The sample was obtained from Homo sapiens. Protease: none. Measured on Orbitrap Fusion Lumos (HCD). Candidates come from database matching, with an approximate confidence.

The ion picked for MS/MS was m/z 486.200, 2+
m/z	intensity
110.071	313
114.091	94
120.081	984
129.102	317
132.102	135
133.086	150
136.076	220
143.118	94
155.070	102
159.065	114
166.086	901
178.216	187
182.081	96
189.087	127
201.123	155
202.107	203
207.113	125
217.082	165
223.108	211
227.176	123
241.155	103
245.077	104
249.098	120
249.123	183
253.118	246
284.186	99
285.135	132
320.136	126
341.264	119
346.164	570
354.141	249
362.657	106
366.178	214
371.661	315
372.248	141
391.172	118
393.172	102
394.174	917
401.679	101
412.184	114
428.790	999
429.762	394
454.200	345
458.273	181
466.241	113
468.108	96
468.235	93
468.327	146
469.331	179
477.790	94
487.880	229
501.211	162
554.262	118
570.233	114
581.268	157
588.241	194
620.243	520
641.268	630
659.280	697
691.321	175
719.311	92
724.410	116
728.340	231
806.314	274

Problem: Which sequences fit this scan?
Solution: SEHFSAM(ox)F (near certain, 99%)

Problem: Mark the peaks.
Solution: imm. F (120.081), y1 (166.086), b6 (659.280), b6-H2O (641.268), precursor-CH4SO++ (454.200), imm. H (110.071), b7 (806.314), b3 (354.141), b5 (588.241), y2-CH4SO (249.123), y6-CH4SO (691.321), b2 (217.082), b4 (501.211), a2 (189.087), y5-CH4SO (554.262), b5-H2O (570.233)

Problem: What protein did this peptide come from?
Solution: Tubulin beta-1 chain (TUBB1, Q9H4B7), residues 382 to 389.